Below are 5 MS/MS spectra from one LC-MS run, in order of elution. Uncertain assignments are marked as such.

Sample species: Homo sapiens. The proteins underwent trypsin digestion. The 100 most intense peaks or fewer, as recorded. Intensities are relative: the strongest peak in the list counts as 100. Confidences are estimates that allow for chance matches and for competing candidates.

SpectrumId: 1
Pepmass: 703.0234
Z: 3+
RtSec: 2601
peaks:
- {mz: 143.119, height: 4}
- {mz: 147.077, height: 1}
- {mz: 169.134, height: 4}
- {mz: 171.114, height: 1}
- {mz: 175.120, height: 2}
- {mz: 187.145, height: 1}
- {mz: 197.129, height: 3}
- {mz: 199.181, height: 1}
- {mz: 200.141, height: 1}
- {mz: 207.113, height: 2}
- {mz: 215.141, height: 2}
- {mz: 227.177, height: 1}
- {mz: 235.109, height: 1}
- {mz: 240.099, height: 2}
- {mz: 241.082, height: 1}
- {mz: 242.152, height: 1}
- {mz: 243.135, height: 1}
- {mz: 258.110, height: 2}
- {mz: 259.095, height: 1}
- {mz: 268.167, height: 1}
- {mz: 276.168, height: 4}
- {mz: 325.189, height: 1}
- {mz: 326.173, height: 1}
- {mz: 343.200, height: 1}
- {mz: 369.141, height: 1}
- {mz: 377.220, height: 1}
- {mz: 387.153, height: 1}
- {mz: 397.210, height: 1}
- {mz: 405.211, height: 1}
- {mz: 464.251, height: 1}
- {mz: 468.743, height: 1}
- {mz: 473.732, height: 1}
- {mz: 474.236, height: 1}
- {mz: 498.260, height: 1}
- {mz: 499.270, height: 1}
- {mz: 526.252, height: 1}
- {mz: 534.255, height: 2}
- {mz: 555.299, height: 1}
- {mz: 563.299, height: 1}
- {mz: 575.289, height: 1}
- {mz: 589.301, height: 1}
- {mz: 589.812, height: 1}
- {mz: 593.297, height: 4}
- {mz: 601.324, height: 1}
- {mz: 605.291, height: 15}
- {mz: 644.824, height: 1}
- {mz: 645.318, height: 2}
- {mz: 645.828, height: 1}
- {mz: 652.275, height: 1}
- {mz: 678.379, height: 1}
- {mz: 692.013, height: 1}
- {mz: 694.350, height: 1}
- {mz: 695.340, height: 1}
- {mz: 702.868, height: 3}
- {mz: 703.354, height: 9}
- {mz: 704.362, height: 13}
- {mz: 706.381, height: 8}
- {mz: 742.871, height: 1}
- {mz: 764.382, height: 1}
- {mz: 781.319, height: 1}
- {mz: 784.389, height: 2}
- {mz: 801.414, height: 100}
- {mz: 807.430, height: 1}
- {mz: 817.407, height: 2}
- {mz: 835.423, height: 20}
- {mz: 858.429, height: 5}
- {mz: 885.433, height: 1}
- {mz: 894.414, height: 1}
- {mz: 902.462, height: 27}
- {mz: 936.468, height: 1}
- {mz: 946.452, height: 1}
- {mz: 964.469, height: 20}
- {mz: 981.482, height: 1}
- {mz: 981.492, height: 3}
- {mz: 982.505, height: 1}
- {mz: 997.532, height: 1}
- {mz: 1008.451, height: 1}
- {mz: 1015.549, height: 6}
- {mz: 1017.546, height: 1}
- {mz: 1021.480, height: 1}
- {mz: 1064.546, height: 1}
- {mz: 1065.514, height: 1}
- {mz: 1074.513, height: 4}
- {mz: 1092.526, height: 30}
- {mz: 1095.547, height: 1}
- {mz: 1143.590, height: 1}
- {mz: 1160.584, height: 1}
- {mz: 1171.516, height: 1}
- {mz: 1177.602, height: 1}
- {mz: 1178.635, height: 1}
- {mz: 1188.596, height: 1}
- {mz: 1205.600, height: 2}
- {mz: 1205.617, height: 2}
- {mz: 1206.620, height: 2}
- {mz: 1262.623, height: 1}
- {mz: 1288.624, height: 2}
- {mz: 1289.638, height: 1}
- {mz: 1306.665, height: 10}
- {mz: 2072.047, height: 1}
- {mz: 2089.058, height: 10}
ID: AYK[+14.0157]SELEEQLTPVAEETR
Confidence: likely, 75%
Could also be: AYKSE[+14.0157]LEEQLTPVAEETR - unlikely, 15%
Measured neutral mass: 2106.048 Da
Interpreted peaks for the first candidate:
internal VA-CO: 143.119
internal PV-CO: 169.134
internal VA: 171.114
y1: 175.120
internal LT-CO: 187.145
internal PV: 197.129
a2: 207.113
internal LT: 215.141
b2: 235.109
internal EQ-H2O: 240.099
internal EE-H2O: 241.082
internal QL: 242.152
internal EL: 243.135
internal EQ: 258.110
internal EE: 259.095
internal PVA: 268.167
y2: 276.168
internal QLT-H2O: 325.189
internal QLT: 343.200
internal EEQ-H2O: 369.141
b3: 377.220
internal EEQ: 387.153
internal PVAE: 397.210
y3: 405.211
b4: 464.251
b8-H2O 2+: 473.732
b8-H2O 2+ 13C: 474.236
y9-H2O 2+: 499.270
internal PVAEE: 526.252
y4: 534.255
y10-H2O 2+: 563.299
b5-H2O: 575.289
b5: 593.297
y5: 605.291
b11-H2O 2+: 644.824
b11-NH3 2+: 645.318
b6: 706.381
y7-NH3: 784.389
y7: 801.414
a7: 807.430
b7-H2O: 817.407
b7: 835.423
y8-NH3: 885.433
y8: 902.462
a8: 936.468
b8-H2O: 946.452
b8: 964.469
y9-H2O: 997.532
y9: 1015.549
b9-H2O: 1074.513
b9: 1092.526
b10: 1205.600
b11: 1306.665

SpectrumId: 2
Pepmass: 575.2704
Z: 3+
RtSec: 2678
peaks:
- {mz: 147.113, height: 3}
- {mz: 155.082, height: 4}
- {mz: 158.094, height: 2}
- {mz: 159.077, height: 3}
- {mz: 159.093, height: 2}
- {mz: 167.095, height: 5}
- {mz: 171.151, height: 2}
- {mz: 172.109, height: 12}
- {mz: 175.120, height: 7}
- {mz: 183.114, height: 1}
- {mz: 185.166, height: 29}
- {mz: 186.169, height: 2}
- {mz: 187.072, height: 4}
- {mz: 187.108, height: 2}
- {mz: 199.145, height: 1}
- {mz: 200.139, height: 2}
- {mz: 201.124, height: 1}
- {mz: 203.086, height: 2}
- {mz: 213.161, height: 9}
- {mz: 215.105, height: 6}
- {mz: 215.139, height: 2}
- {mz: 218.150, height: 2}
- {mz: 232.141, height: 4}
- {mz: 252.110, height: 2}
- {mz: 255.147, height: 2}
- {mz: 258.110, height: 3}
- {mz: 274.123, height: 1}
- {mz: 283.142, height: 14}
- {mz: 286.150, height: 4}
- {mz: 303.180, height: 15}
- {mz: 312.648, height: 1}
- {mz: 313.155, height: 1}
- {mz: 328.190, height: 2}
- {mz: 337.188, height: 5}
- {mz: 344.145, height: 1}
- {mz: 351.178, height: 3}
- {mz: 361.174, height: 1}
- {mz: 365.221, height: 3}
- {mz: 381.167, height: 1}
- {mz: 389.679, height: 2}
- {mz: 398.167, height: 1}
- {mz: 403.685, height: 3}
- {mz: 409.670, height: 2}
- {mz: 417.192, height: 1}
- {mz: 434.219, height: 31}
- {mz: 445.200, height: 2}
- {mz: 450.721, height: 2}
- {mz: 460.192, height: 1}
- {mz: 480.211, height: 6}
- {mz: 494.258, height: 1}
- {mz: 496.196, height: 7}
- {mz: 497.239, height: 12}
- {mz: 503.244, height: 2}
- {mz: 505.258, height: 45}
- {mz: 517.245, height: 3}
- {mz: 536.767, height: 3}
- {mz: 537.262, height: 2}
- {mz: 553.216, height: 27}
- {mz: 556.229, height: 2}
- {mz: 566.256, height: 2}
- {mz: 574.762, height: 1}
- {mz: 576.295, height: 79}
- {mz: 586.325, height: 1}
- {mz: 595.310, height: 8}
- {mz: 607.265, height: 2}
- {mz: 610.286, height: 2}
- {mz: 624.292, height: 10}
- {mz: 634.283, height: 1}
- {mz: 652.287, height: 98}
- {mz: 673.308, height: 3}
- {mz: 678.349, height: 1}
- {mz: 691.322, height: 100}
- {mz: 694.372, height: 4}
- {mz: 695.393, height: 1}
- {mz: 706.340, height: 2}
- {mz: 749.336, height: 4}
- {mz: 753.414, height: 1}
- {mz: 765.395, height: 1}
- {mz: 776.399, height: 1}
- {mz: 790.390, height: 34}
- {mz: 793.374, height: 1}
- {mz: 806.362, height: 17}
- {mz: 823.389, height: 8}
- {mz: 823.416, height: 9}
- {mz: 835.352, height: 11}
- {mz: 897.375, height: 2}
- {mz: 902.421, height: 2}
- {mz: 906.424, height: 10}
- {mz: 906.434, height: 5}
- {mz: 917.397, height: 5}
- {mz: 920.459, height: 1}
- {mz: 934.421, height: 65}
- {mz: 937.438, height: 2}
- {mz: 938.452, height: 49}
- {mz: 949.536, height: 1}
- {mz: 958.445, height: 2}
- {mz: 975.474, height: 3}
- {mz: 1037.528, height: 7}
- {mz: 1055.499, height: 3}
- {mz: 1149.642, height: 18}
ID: [+57.0215]-DWHGVPGQVDAAMAGR
Confidence: possible, 55%
Could also be: DWH[+57.0215]GVPGQVDAAMAGR - unlikely, 15%
Measured neutral mass: 1722.789 Da
Interpreted peaks for the first candidate:
internal PG: 155.082
y1-NH3: 158.094
internal DA-CO: 159.077
imm. W: 159.093
y1: 175.120
internal DA: 187.072
internal VD-CO: 187.108
internal AM: 203.086
internal VD: 215.105
y2: 232.141
internal DAA: 258.110
internal AAM: 274.123
internal PGQ: 283.142
y3-NH3: 286.150
y3: 303.180
internal WHG: 381.167
b7 2+: 403.685
y4-NH3: 417.192
y4: 434.219
y9-H2O 2+: 450.721
b3: 496.196
internal PGQVD: 497.239
y5: 505.258
b9 2+: 517.245
y11 2+: 536.767
b4: 553.216
b11 2+: 610.286
a5: 624.292
b5: 652.287
y7-H2O: 673.308
y7: 691.322
b6: 749.336
y8: 790.390
b7: 806.362
a8: 906.424
b8-NH3: 917.397
b8: 934.421
y10-NH3: 958.445
y10: 975.474
y11-NH3: 1055.499

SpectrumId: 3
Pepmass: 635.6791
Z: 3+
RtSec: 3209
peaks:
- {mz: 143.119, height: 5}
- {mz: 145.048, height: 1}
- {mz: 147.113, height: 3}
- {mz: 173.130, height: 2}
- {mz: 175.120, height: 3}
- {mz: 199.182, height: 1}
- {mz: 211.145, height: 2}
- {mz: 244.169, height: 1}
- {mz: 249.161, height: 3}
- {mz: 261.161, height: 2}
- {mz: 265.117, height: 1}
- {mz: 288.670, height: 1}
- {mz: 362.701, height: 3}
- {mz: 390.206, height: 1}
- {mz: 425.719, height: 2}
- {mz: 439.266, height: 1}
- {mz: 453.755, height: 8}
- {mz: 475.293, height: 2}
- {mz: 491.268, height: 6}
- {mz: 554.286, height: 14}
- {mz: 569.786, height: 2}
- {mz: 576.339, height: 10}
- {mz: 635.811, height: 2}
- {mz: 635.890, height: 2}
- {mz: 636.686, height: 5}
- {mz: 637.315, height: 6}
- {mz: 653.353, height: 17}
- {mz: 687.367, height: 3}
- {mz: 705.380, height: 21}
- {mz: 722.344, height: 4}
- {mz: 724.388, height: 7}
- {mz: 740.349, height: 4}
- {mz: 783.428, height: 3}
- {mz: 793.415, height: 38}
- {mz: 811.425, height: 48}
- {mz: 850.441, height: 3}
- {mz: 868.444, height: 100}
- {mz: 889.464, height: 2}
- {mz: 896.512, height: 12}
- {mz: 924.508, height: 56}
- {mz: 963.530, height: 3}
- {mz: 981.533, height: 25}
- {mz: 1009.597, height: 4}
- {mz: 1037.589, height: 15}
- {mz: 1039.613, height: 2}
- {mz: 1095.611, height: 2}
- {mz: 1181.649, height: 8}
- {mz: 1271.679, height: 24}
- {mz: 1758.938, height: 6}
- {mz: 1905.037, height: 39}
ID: RPWNVASLIYETK[+14.0157]GEK
Confidence: likely, 65%
Could also be: RPWNVASLIYETKGE[+14.0157]K - unlikely, 15%; RPWNVASLIYETKGEK[+14.0157] - unlikely, 5%
Measured neutral mass: 1904.015 Da
Interpreted peaks for the first candidate:
y1: 147.113
y5 2+: 288.670
b6 2+: 362.701
y7-H2O 2+: 425.719
b8-H2O 2+: 453.755
y4: 475.293
y8 2+: 491.268
b4: 554.286
y5: 576.339
b5: 653.353
y6-H2O: 687.367
y6: 705.380
b6: 724.388
a7: 783.428
b7-H2O: 793.415
b7: 811.425
y7-H2O: 850.441
y7: 868.444
a8: 896.512
b8: 924.508
y8-H2O: 963.530
y8: 981.533
a9: 1009.597
b9: 1037.589
y10: 1181.649
b15: 1758.938
p: 1905.037

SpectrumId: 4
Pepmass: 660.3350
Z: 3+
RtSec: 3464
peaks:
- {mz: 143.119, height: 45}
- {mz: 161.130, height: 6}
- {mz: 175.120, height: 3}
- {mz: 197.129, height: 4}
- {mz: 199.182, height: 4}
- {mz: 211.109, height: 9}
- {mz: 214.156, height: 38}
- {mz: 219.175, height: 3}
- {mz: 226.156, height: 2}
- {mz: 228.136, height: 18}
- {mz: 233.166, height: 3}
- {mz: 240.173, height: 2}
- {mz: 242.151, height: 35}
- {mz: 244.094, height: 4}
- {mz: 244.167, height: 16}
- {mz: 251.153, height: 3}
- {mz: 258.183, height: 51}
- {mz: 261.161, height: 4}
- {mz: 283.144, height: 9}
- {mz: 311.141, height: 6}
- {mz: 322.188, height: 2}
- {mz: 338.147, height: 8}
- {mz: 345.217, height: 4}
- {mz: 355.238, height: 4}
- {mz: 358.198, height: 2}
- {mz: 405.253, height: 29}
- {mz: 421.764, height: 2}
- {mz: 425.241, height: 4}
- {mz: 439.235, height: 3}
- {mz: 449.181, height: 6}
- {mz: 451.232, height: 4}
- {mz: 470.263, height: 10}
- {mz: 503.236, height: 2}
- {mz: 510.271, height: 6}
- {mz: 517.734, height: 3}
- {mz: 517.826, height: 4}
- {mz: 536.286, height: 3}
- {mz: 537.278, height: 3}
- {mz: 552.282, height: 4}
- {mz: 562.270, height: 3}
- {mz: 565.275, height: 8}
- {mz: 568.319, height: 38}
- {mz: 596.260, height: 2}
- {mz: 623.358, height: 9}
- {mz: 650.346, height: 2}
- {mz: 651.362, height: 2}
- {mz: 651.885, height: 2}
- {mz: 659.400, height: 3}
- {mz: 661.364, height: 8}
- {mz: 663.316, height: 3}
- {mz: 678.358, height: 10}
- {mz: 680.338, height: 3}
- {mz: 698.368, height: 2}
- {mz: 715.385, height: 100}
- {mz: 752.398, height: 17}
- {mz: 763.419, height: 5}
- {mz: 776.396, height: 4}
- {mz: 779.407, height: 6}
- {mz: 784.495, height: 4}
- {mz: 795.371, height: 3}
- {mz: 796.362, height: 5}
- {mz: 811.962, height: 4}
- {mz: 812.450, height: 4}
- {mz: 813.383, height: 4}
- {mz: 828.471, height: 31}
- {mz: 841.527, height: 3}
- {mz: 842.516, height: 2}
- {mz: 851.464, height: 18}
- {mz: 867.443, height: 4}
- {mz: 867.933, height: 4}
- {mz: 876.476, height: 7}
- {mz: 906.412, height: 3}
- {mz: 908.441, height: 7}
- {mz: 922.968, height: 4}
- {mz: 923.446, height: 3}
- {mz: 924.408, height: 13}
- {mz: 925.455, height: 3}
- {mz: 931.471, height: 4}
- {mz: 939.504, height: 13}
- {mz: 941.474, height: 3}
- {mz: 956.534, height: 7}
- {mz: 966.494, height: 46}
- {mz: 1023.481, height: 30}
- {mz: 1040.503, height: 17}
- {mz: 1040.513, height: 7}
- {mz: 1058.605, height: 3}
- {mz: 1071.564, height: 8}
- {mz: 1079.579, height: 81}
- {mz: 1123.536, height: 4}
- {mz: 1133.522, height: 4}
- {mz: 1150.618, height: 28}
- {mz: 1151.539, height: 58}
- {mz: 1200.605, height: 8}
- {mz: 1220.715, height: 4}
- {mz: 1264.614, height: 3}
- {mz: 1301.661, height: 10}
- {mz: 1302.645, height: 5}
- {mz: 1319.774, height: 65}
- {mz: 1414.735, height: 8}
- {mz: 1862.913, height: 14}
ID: unknown
Measured neutral mass: 1977.983 Da

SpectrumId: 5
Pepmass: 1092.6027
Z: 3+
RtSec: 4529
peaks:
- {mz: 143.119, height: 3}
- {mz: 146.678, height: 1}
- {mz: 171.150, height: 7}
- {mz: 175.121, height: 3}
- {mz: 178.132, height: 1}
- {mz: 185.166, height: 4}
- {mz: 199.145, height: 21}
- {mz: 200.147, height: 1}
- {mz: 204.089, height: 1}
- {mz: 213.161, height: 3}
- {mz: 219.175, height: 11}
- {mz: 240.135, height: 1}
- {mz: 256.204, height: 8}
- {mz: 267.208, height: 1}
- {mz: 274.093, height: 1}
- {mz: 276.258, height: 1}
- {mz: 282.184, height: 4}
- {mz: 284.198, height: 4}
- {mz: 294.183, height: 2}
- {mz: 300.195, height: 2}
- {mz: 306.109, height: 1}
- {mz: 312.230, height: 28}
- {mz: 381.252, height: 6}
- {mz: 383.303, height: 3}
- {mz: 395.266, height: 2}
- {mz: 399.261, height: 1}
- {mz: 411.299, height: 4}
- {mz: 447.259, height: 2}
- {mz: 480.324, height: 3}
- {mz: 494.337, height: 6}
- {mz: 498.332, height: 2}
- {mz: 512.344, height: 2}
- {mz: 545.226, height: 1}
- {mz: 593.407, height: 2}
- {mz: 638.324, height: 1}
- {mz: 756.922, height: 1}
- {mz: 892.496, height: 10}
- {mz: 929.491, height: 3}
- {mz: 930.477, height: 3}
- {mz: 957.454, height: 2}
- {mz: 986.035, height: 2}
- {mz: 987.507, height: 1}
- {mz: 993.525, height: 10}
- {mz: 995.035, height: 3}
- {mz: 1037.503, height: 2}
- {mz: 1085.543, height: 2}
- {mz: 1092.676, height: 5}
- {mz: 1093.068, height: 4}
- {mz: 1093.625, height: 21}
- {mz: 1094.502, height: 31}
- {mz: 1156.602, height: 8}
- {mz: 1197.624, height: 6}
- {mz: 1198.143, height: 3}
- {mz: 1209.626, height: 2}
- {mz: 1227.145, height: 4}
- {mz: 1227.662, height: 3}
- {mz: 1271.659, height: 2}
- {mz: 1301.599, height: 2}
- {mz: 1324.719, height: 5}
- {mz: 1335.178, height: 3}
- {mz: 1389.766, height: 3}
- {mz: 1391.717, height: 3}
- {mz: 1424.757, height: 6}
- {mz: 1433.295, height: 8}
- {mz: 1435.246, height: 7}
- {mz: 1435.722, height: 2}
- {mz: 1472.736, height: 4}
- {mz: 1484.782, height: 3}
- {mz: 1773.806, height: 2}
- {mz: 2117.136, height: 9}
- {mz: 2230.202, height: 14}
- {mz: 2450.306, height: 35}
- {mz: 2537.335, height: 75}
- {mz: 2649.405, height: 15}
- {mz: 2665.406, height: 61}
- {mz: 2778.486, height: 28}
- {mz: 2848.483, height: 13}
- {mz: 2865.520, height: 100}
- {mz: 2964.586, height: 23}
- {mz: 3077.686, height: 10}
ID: VVLVSLQSGYLFIQTDK[+14.0157]TIYTPGSTVLYR
Confidence: likely, 80%
Could also be: none
Measured neutral mass: 3274.786 Da
Interpreted peaks:
a2: 171.150
y1: 175.121
internal VL-CO: 185.166
b2: 199.145
b2 13C: 200.147
internal VL: 213.161
internal LVS-H2O: 282.184
internal LVS: 300.195
b3: 312.230
a4: 383.303
internal VLVS: 399.261
b4: 411.299
b5-H2O: 480.324
b5: 498.332
b6-H2O: 593.407
y13 2+: 756.922
y8: 892.496
y10: 1156.602
y25-NH3 2+: 1424.757
y18: 2117.136
y19: 2230.202
y21: 2450.306
y22: 2537.335
y23: 2665.406
y24: 2778.486
y25-NH3: 2848.483
y25: 2865.520
y26: 2964.586
y27: 3077.686